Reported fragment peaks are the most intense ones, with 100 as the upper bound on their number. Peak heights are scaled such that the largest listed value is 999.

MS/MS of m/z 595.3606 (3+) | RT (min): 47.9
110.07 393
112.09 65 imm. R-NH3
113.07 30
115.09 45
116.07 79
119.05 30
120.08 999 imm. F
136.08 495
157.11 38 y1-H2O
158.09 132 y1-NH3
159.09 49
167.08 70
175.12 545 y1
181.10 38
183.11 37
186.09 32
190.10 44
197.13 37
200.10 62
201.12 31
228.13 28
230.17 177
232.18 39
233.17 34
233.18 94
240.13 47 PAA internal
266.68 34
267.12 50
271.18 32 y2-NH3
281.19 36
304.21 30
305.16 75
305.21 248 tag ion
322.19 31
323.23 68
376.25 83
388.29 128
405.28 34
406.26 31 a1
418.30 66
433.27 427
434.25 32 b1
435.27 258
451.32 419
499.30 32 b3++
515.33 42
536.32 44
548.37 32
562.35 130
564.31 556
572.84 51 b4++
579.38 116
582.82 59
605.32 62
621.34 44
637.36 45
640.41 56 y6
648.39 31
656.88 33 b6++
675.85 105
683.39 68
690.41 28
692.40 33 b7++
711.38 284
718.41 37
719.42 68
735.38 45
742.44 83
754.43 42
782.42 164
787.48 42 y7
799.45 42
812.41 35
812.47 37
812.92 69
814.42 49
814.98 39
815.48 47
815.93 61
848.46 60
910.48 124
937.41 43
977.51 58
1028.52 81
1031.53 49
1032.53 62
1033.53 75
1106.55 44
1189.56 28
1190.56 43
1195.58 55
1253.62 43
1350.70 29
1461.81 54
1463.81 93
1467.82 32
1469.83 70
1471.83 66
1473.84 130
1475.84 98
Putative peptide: (tmtpro)-EMK(tmtpro)FPAAILR [very strong]
Modifications: a TMTpro tag on the N-terminus and a TMTpro tag on K3
Formula: C70[13C]14H140N16[15N]4O19S
Monoisotopic mass: 1783.0675 Da
Error: -4.2 ppm
Matched intensity: 25%
Cleavages seen: 6 of 9
From protein: Probable ATP-dependent RNA helicase DDX41 (DDX41, Q9UJV9)
Location: 185-194
Measured neutral mass: 1783.060 Da
Order not fixed by the main ion series: M2-K3, P5-A6

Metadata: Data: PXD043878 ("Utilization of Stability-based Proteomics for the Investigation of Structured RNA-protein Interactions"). Sample organism: Homo sapiens. The sample: strain: LNCaP; material: nuclear lysate. Proteins were subjected to digestion with trypsin. Recorded with HCD fragmentation (instrument: Orbitrap Exploris 480).